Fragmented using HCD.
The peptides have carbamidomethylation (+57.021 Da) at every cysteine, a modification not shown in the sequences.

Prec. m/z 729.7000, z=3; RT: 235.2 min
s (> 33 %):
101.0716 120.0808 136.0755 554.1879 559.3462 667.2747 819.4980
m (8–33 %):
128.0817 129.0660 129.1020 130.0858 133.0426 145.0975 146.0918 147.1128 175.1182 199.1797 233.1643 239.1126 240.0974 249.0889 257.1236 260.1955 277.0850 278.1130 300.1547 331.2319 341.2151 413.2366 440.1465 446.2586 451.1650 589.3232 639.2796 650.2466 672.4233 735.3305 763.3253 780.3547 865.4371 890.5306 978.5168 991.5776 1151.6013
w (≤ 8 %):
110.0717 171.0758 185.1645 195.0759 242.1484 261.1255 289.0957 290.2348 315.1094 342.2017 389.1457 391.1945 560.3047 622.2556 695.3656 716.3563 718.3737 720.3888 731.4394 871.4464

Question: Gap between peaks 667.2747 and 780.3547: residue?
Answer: Subtraction gives 113.0800, which matches the residue mass of leucine or isoleucine (L/I) (113.0841).

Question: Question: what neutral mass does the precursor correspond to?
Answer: 2186.078 Da, i.e. (m/z − 1.00728) × 3.

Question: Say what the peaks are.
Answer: 147.1128 is y1, 260.1955 is y2, 331.2319 is y3, 446.2586 is y4, 559.3462 is y5, 672.4233 is y6, 819.4980 is y7, 890.5306 is y8, 991.5776 is y9, 1151.6013 is y10, 277.0850 is b2, 440.1465 is b3, 554.1879 is b4, 667.2747 is b5, 780.3547 is b6, 129.1020 is y1-18, 130.0858 is y1-17, 695.3656 is y12-18^2+, 650.2466 is b5-17, 716.3563 is b6-64, 763.3253 is b6-17, 249.0889 is a2, 639.2796 is a5, 242.1484 is int IQ, 257.1236 is int QQ, 278.1130 is int YN, 289.0957 is int QC, 300.1547 is int LDA, 341.2151 is int NLI, 342.2017 is int LLD, 391.1945 is int YNL, 413.2366 is int LLDA, 101.0716 is imm. Q, 120.0808 is imm. F, 133.0426 is imm. C(cam), 136.0755 is imm. Y

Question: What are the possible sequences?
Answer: {"M(+15.99)EYNLIQQCTAFLLDALK": "99%"}

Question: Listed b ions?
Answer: b2, b3, b4, b5 and b6.

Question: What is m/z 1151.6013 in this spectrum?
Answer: mz=1151.6013; ion=y10; description=the last 10 residues (CTAFLLDALK), charge 1+

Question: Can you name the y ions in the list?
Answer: y1, y2, y3, y4, y5, y6, y7, y8, y9 and y10.